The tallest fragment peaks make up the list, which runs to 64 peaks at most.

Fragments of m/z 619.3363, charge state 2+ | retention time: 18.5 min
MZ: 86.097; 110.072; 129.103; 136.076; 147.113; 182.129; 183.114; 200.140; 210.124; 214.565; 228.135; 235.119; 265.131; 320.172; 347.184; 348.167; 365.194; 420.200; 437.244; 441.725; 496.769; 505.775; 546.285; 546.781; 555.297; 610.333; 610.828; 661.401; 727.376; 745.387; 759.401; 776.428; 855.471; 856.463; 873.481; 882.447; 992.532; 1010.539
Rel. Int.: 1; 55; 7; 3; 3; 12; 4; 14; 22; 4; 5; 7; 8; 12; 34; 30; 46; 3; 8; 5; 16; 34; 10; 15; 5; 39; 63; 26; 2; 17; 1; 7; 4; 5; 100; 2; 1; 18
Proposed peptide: QVHPDTGISRK
Probability: 0.99
Calculated mass: 1236.6575 Da
Error: +0.5 ppm
Matched intensity: 86%
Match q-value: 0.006
Source protein: Histone H2B (PF3D7_1105100, Q8IIV1)
Taxon: Plasmodium falciparum
Observed mass: 1236.658 Da
Order not fixed by the main ion series: Q1-V2, T6-R10
What each peak is: [(86.10, "imm. L/I"), (110.07, "imm. H"), (129.10, "y_1-H2O"), (147.11, "y_1"), (200.14, "a_2"), (210.12, "b_2-H2O"), (228.14, "b_2"), (235.12, "HP internal"), (347.18, "b_3-H2O"), (348.17, "b_3-NH3"), (365.19, "b_3"), (437.24, "y_8 2+"), (496.77, "y_9-H2O 2+"), (505.78, "y_9 2+"), (546.29, "b_10 2+"), (610.33, "p-H2O 2+"), (610.83, "p-NH3 2+"), (661.40, "y_6"), (759.40, "y_7-NH3"), (776.43, "y_7"), (855.47, "y_8-H2O"), (856.46, "y_8-NH3"), (873.48, "y_8"), (992.53, "y_9-H2O"), (1010.54, "y_9")]

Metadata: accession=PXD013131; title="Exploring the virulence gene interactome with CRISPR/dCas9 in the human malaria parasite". The sample was taken from Plasmodium falciparum 3D7. Sample conditions: strain: 3D7. Protease for the digest: trypsin. Fragmentation: HCD; instrument: Q Exactive HF-X.